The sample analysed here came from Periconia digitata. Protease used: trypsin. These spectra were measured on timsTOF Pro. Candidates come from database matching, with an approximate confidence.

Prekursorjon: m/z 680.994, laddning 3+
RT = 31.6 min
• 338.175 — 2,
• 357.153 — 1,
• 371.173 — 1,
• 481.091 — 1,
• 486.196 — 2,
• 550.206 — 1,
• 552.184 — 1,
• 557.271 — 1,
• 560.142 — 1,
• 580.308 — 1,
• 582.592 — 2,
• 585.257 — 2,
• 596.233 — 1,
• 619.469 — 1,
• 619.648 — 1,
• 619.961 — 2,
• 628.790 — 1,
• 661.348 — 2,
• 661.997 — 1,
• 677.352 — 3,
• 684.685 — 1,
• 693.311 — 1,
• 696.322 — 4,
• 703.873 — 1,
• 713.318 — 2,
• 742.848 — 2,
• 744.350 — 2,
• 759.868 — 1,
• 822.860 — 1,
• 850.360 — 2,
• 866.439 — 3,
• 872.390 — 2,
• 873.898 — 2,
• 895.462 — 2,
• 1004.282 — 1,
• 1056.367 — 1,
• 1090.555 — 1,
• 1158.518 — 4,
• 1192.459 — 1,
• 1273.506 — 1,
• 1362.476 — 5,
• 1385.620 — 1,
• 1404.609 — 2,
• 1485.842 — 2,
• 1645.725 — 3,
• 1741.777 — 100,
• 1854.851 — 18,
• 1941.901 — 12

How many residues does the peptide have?
Residue count: 17.

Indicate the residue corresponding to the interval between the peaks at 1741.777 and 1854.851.
The peaks are 113.074 apart, matching leucine or isoleucine (L/I) with residue mass 113.084.

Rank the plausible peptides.
VSLPC[Carbamidomethyl]VEVFDAQDKDYR (confidence 0.99)

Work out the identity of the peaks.
  338.175 y2 +YR
  696.322 y5 +DKD
  628.790 y10^2+
  1385.620 y11 +E
  693.311 y11^2+
  742.848 y12^2+ +V
  822.860 y13^2+ +C[Carbamidomethyl]
  1741.777 y14 +P
  1854.851 y15 +L
  1941.901 y16 +S
  557.271 b5
  866.439 b8-H2O
  357.153 internal PC[Carbamidomethyl]V
  371.173 internal LPC[Carbamidomethyl]
  486.196 internal PC[Carbamidomethyl]VE

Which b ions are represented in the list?
b5.

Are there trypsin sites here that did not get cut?
The missed-cleavage count is 1, with no cut after K14.

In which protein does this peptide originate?
Transketolase (PDIGIT_LOCUS14142, A0A9W4XQW2), residues 585 to 601.